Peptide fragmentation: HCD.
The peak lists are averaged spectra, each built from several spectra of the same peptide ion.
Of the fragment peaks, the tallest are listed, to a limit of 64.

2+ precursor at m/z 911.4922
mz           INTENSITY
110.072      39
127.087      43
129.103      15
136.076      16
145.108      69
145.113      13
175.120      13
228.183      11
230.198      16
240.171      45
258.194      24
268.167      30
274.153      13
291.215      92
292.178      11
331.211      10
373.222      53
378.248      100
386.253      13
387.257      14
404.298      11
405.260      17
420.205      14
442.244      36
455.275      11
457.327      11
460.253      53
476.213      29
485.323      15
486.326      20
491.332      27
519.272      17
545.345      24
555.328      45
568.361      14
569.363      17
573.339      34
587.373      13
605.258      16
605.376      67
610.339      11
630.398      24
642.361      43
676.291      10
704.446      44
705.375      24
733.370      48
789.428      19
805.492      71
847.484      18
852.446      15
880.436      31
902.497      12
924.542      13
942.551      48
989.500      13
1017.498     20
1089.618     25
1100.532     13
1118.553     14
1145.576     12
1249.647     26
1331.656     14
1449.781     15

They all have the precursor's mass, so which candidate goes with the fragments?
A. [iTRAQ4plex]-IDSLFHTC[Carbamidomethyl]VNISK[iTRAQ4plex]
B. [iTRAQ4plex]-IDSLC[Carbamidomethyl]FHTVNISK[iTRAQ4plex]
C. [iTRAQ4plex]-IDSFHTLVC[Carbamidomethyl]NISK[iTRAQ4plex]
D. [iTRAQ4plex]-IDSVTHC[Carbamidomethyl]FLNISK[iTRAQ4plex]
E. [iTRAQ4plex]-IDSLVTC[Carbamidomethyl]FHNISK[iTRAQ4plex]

Option B, [iTRAQ4plex]-IDSLC[Carbamidomethyl]FHTVNISK[iTRAQ4plex]. How many b and y ions does each candidate match? 13 for A, 19 for B, 9 for C, 9 for D and 11 for E.

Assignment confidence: 0.99
Interpreted peaks: 291.22 (y1), 378.25 (y2), 491.33 (y3), 605.38 (y4), 704.45 (y5), 805.49 (y6), 942.55 (y7), 1089.62 (y8), 1249.65 (y9), 1449.78 (y11), 258.19 (b1), 373.22 (b2), 460.25 (b3), 573.34 (b4), 733.37 (b5), 880.44 (b6), 1017.50 (b7), 1118.55 (b8), 1331.66 (b10), 587.37 (y4-H2O), 924.54 (y7-H2O), 442.24 (b3-H2O), 555.33 (b4-H2O), 1100.53 (b8-H2O), 230.20 (a1), 545.35 (a4), 705.38 (a5), 852.45 (a6), 989.50 (a7), 902.50 (precursor-H2O^2), 110.07 (Imm-H), 145.11 (cleaved tag)